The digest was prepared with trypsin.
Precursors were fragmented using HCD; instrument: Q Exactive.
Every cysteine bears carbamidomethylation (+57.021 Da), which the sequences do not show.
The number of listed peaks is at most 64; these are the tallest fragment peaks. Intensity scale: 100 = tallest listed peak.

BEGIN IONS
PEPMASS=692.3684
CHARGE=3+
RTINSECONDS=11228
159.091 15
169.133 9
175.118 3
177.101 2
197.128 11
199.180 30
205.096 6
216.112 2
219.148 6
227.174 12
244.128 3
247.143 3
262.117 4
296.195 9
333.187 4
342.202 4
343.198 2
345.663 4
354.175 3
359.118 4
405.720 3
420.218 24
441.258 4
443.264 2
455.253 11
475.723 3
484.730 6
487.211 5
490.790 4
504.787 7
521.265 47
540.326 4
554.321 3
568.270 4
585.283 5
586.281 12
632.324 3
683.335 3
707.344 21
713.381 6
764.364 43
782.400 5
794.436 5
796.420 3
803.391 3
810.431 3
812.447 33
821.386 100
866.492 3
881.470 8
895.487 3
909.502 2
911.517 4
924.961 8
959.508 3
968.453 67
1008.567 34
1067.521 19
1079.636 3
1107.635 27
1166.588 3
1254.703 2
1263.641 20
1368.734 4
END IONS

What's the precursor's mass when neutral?
Take the m/z, subtract 1.00728, multiply what remains by 3, and you get 2074.083 Da.

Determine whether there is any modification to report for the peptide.
No, nothing to report.

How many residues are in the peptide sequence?
Peptide length = 19 residues.

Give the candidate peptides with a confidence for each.
LIDQDKVPVVFGGWTSASR
Confidence: very strong, 99%
Runners-up: nothing close

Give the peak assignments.
175.118 y1; 333.187 y3; 420.218 y4; 521.265 y5; 707.344 y6; 354.175 y6++; 764.364 y7; 821.386 y8; 968.453 y9; 484.730 y9++; 1067.521 y10; 1166.588 y11; 1263.641 y12; 632.324 y12++; 924.961 y17++; 227.174 b2; 342.202 b3; 585.283 b5; 713.381 b6; 812.447 b7; 909.502 b8; 455.253 b8++; 1008.567 b9; 504.787 b9++; 1107.635 b10; 554.321 b10++; 1254.703 b11; 1368.734 b13; 345.663 y6-NH3++; 475.723 y9-H2O++; 794.436 b7-H2O; 199.180 a2; 1079.636 a10; 169.133 internal VP-CO; 177.101 internal FG-CO; 197.128 internal VP; 205.096 internal FG; 219.148 internal VF-CO; 244.128 internal DK; 247.143 internal VF; 262.117 internal FGG; 296.195 internal VPV; 343.198 internal DKV; 359.118 internal DQD; 443.264 internal PVVF; 487.211 internal DQDK; 159.091 Imm-W